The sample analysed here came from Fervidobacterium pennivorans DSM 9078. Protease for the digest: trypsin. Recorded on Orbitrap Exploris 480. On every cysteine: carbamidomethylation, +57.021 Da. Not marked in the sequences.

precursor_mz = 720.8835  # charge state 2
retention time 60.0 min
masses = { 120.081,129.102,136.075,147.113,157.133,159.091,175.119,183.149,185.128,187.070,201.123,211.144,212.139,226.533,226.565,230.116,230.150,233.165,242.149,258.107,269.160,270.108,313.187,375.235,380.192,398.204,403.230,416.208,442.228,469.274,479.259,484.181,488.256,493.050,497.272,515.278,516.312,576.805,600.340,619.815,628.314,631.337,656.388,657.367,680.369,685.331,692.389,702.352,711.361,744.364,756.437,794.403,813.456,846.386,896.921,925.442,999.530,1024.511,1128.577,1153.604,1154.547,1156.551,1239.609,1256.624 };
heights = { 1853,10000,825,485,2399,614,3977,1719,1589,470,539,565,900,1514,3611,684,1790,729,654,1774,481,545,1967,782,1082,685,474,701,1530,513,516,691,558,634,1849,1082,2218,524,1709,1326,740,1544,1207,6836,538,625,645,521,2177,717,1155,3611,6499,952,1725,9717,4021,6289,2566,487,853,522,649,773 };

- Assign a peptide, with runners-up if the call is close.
  AIQEWGVGPGAVRT
Match probability: 99%
Lower-ranked matches: none in contention

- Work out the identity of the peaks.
  657.367 y7, 813.456 y9, 999.530 y10, 1128.577 y11, 157.133 a2, 313.187 b3, 600.340 y6, 185.128 b2, 442.228 b4, 619.815 y12-18^2+, 756.437 y8, 375.235 y3, 1256.624 y12, 628.314 b5, 1239.609 y12-17, 685.331 b6, 159.091 immonium W

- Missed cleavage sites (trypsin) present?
  1, after R13.

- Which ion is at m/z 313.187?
  The peak at m/z 313.187 is b3: the first 3 residues (AIQ), charge 1+.

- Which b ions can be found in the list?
  b2, b3, b4, b5 and b6.